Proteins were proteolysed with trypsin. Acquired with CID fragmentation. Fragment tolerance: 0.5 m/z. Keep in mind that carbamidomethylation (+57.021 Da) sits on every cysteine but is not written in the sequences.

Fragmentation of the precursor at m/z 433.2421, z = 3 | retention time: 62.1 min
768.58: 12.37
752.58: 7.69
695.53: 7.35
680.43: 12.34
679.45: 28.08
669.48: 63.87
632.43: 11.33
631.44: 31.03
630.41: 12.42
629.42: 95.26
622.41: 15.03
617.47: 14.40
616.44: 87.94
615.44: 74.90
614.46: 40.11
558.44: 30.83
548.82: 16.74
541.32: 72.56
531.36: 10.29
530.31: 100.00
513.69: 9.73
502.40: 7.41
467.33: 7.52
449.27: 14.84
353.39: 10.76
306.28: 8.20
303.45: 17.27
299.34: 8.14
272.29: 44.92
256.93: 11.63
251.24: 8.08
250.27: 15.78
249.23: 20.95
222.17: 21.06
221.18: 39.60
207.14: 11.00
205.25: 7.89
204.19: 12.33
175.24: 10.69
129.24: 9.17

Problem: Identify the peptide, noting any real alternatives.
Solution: KLEGLQVEEPR
Estimated probability: 0.99

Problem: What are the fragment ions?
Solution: 530.31 = y4, 629.42 = y5, 541.32 = b5, 669.48 = b6, 272.29 = y2, 449.27 = b8^2, 630.41 = y5 isotope, 768.58 = b7, 353.39 = b3-18, 175.24 = y1, 531.36 = y4 isotope, 306.28 = y5-18^2

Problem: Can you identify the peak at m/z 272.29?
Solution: mz=272.29; ion=y2; description=the last 2 residues (PR), charge 1+

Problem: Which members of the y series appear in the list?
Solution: y1, y2, y4 and y5.

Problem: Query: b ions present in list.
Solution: b5, b6, b7 and b8.